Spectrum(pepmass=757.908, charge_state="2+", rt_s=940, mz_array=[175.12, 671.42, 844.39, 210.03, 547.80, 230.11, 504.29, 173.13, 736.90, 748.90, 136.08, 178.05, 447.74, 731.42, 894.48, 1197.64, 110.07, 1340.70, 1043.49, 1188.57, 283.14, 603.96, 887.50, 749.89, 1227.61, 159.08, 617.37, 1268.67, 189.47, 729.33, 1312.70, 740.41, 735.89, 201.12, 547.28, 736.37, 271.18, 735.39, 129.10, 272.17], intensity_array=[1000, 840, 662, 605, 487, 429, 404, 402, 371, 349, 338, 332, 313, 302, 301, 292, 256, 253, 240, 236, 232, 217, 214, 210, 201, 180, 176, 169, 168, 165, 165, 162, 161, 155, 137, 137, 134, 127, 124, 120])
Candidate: SAAAGGGRTDAQIALR, 90%
Mods: none; Share of listed intensity explained: 46%; Backbone bonds with an ion: 7 of 15; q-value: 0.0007; Species: Candidatus Nitrospira; Order taken from the database: S1-A2, A4-R8, T9-D10, A11-Q12, I13-A14
Identified fragments:
159.08  b2
175.12  y1
230.11  b3
271.18  y2-NH3
283.14  b4-H2O
671.42  y6
748.90  precursor-H2O++
844.39  b10
887.50  y8
1043.49  b12
1197.64  y12-NH3
1227.61  b14
1268.67  y13-NH3
1312.70  a15
1340.70  b15

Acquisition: The sample material stems from Candidatus Nitrospira inopinata. Proteins were proteolysed with trypsin. Fragmentation: HCD; instrument: Q Exactive HF.